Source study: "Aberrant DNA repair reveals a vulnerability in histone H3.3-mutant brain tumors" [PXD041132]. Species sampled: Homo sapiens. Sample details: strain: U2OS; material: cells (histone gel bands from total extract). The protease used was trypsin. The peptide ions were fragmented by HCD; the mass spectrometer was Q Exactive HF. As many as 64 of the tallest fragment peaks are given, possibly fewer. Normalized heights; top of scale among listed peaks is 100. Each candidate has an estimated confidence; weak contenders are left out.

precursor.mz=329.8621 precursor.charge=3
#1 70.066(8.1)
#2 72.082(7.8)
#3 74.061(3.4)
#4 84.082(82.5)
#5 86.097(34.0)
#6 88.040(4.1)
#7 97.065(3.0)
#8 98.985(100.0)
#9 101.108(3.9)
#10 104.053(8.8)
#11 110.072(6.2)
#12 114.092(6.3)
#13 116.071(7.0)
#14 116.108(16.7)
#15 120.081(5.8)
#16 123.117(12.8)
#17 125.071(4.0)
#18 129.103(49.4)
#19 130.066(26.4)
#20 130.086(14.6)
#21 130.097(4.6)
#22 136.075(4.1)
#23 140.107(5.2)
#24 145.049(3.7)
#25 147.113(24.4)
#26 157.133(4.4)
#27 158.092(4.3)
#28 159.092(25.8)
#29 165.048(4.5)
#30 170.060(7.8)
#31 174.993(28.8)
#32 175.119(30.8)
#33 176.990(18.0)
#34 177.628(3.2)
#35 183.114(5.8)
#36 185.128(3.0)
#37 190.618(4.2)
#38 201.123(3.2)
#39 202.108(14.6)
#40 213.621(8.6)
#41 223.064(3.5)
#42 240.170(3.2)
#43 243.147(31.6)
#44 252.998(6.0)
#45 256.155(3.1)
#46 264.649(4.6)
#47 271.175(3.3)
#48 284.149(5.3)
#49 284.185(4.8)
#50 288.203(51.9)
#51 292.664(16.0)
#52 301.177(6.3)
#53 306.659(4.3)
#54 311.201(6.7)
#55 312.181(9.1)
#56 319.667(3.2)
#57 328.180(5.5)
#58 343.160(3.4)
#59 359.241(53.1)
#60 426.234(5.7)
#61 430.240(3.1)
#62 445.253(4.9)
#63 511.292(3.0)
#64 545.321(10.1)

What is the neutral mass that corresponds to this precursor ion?
986.564 Da, where the mass equals 3 times (m/z − 1.00728).

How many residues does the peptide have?
Peptide length = 8 residues.

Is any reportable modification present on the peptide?
Nope.

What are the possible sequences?
KKADWALR
Estimated probability: 99%
Competing matches: n/a

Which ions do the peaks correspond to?
K-NH3 immonium 84.08 | L/I immonium 86.10 | D immonium 88.04 | a1+ 101.11 | b2++ 129.10 | y1-NH3+ 158.09 | W immonium 159.09 | y1+ 175.12 | b4-NH3++ 213.62 | b2-NH3+ 240.17 | y4-NH3++ 264.65 | y2-NH3+ 271.18 | y2+ 288.20 | b5-NH3++ 306.66 | y3+ 359.24 | b4-NH3+ 426.23 | y7++ 430.24 | y4+ 545.32

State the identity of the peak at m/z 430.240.
That's y7++ at m/z 430.240, in other words the last 7 residues (KADWALR), charge 2+.

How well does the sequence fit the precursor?
The error is -1.7 ppm, given a calculated m/z of 329.8627.

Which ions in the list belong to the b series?
b2.

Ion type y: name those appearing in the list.
y1, y2, y3, y4 and y7.